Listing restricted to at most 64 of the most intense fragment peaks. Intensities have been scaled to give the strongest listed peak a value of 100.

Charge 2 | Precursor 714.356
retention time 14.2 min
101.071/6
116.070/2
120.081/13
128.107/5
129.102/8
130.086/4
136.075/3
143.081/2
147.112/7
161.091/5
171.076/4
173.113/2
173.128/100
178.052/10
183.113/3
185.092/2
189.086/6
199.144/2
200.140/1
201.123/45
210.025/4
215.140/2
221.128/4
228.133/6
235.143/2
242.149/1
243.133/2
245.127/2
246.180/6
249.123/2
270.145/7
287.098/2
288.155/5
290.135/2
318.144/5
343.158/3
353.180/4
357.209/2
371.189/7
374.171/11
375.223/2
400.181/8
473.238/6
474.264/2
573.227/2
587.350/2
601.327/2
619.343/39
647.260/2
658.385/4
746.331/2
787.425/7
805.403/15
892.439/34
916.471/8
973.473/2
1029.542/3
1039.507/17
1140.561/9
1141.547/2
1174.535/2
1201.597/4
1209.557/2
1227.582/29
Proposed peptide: TVSTFSGEPFEVK
Match probability: 99%
Close rivals: none
Mods: none; Calculated mass: 1426.6980 Da; Intensity explained: 77%; Protein: ABC transporter B family member 2 (abcB2, Q54BT3); Protein positions: 336-348; Observed mass: 1426.697 Da; Order not shown by the fragments: T1-V2, G7-E8, P9-F10
Fragment ions:
mz,ion
120.08,immonium F
129.10,y1-H2O
130.09,y1-NH3
147.11,y1
161.09,int ST-CO
171.08,int ST-H2O
173.13,a2
183.11,b2-H2O
189.09,int ST
201.12,b2
221.13,int TF-CO
245.13,int PF
246.18,y2
249.12,int TF
270.15,b3-H2O
288.16,b3
357.21,y3-H2O
371.19,b4-H2O
374.17,int EPF
375.22,y3
473.24,int PFEV
601.33,y5-H2O
619.34,y5
805.40,y7
892.44,y8
1039.51,y9
1140.56,y10
1227.58,y11

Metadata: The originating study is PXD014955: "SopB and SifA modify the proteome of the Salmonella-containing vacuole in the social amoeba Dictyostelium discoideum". The study covers Dictyostelium discoideum and Salmonella enterica subsp. enterica serovar Typhimurium str. 14028S. Experimental condition: fraction: gel slice 1. Peptides were generated by digestion with trypsin. Instrument: Q Exactive; fragmentation: HCD.